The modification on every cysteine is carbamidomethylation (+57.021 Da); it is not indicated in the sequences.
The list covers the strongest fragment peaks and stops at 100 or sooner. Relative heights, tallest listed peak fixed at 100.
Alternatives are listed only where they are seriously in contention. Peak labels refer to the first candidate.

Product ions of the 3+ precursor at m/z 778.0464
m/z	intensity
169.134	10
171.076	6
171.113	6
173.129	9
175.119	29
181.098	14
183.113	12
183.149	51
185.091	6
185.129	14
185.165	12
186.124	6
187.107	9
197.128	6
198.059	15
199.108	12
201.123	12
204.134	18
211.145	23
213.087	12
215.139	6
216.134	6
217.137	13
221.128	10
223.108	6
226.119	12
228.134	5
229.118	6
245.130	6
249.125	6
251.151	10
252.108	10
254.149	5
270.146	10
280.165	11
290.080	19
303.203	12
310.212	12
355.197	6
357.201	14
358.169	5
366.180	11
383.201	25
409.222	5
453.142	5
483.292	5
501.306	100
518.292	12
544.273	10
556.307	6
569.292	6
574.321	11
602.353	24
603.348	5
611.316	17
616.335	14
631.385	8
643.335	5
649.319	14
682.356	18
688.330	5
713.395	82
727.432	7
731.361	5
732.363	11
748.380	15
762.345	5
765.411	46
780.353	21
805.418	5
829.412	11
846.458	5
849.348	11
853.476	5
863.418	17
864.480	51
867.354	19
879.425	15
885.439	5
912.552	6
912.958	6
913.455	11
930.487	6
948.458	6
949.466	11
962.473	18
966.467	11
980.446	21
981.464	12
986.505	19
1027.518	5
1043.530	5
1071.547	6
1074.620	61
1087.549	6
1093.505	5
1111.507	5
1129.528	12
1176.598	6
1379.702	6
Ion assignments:
- 501.31: y5
- 1074.62: y10
- 864.48: y8
- 765.41: y7
- 602.35: y6
- 980.45: b8
- 867.35: b7
- 204.13: y2
- 748.38: y7-17
- 185.13: b2
- 310.21: internal PIV
- 303.20: y3
- 574.32: internal PIVYT
- 849.35: b7-18
- 251.15: y5(2+)
- 187.11: y2-17
- 186.12: y2-18
- 355.20: internal PTVG
- 453.14: internal CEY
- 846.46: y8-18
- 483.29: y5-18
Top candidate: ALCEYTELMM[Oxidation]PIVYTPTVGK
Certainty: 60%
Could also be: ALCEYTELM[Oxidation]MPIVYTPTVGK (40%)
Too few site-determining ions to place the modification firmly.
Taxon: Dreissena polymorpha
Neutral mass: 2331.117 Da

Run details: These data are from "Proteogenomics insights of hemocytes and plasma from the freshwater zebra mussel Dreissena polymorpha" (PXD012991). In terms of species, the sample is from Dreissena polymorpha. Proteolysis: trypsin. The mass spectrometer was Q Exactive.